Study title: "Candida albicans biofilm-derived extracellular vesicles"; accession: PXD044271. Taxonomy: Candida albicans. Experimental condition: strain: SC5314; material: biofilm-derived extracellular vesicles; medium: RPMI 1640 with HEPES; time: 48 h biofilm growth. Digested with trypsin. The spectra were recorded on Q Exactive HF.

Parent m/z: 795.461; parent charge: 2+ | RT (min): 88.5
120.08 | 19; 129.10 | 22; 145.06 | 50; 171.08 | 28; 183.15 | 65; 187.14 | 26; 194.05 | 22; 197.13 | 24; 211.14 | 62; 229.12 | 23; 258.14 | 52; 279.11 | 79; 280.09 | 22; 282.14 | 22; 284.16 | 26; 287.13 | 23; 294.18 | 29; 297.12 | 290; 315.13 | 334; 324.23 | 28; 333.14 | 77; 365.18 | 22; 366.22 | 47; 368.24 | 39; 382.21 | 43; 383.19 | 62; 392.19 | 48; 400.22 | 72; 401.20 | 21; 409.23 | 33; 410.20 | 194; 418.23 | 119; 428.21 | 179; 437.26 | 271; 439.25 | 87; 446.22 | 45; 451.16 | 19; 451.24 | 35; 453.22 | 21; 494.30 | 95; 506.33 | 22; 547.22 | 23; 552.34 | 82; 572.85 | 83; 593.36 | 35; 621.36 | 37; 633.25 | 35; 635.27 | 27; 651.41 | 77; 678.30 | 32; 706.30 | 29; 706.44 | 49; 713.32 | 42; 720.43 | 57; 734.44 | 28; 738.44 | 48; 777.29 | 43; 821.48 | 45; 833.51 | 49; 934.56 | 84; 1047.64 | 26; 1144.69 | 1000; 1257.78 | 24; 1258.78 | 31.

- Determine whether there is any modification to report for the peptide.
  Modifications to report: none.

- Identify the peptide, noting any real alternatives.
  GSSTIPIIDLVSIFK (confidence 99%)

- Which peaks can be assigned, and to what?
  y10 at 1144.69, b4-H2O at 315.13, b5-H2O at 428.21, a5 at 418.23, y4 at 494.30, internal PIID at 439.25, y8 at 934.56, y10²⁺ at 572.85, internal PIIDL at 552.34, b4 at 333.14, internal PIIDLV at 651.41, internal IP-CO at 183.15, internal IP at 211.14, b2 at 145.06, y6 at 706.44, y7 at 821.48, b5 at 446.22, y5 at 593.36, y11 13C at 1258.78, y2 at 294.18, internal IPI at 324.23, y9 at 1047.64, y11 at 1257.78, internal ID at 229.12, y1-H2O at 129.10, Imm-F at 120.08